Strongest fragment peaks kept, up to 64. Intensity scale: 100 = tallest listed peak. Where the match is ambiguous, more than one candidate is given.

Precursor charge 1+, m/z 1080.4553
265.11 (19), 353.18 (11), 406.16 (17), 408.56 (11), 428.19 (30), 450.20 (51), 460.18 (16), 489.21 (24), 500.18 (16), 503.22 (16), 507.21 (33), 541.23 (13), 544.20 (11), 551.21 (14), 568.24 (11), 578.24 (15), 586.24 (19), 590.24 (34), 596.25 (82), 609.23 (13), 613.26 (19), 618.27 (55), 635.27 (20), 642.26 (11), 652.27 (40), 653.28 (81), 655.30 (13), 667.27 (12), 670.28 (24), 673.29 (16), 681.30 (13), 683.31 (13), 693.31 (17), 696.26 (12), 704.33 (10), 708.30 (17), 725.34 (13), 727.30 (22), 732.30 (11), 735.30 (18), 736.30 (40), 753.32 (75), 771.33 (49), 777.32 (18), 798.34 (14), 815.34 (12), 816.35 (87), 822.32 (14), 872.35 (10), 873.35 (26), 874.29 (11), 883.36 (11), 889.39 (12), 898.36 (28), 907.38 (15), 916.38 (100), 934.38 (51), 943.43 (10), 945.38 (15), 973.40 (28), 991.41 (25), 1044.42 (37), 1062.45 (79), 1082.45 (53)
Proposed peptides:
1) YTYGQGTYGA	very strong
Chemical formula: C49H65N11O17 | Calculated mass: 1079.4560 Da | Intensity explained: 51% | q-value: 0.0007 | Protein match: Probable ATP-dependent RNA helicase DDX17 (DDX17, Q92841) | Location: 633-642 | Observed mass: 1079.448 Da | Stretches of unproven order: Y1-T2
Ions assigned:
y6	596.25
y7	653.28
y8	816.35
b2	265.11
b5	613.26
b6	670.28
b7	771.33
b8	934.38
b9	991.41
y5-H2O	450.20
y6-H2O	578.24
y7-H2O	635.27
y8-H2O	798.34
b6-H2O	652.27
b7-H2O	753.32
b8-H2O	916.38
b9-H2O	973.40
precursor-H2O	1062.45
int YGQG	406.16

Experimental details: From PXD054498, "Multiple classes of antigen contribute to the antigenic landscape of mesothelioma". Species of origin: Homo sapiens. Sample conditions: material: pleural effusion cells; clinical group: epithelioid malignant pleural mesothelioma; extract: HLA class I peptides (W6/32 immunoprecipitation). Undigested sample; no protease applied. For these measurements the instrument was Bruker Daltonics timsTOF series.